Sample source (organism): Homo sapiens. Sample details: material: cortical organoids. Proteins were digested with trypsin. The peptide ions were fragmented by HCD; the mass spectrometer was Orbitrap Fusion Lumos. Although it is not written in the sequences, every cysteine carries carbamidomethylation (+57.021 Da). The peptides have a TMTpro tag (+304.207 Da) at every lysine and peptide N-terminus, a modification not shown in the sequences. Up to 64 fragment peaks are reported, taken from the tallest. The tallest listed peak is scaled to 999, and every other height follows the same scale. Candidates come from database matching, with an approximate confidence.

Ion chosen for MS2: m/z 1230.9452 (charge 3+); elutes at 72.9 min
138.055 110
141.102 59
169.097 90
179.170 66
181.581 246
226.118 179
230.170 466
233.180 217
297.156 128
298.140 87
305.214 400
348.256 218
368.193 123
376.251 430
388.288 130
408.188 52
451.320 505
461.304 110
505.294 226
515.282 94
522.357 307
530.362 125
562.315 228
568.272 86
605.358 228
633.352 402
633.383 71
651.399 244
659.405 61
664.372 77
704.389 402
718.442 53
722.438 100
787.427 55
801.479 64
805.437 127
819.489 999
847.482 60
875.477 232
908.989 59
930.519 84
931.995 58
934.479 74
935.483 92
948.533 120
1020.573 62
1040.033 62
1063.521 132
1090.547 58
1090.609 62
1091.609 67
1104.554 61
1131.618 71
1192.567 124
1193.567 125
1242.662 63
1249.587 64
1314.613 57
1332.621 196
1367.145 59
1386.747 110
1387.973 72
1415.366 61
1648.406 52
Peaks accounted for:
451.320 → y(1)
522.357 → y(2)
651.399 → y(3)
722.438 → y(4)
819.489 → y(5)
948.533 → y(6)
1090.609 → y(8)
1386.747 → y(11)
376.251 → b(1)
505.294 → b(2)
562.315 → b(3)
633.352 → b(4)
704.389 → b(5)
805.437 → b(6)
934.479 → b(7)
1063.521 → b(8)
1192.567 → b(9)
1249.587 → b(10)
633.383 → y(3)-18
801.479 → y(5)-18
930.519 → y(6)-18
787.427 → b(6)-18
1332.621 → b(11)-98
348.256 → a(1)
605.358 → a(4)
141.102 → int PA-28
169.097 → int PA
226.118 → int PQ
297.156 → int PQA
298.140 → int AEP
368.193 → int PQAA
530.362 → int PK
568.272 → int PQAAAE
659.405 → int PKE
875.477 → int PKESE
305.214 → whole tag
1091.609 → y(8) iso1
1193.567 → b(9) iso1
ID: AEGAATEEEGT(+79.97)PKESEPQAAAEPAEAK
Probability: 65%
Alternative assignments: AEGAATEEEGTPKES(+79.97)EPQAAAEPAEAK (prob. 30%)
The fragments leave the site open.
Species: Homo sapiens
Precursor neutral mass: 3689.814 Da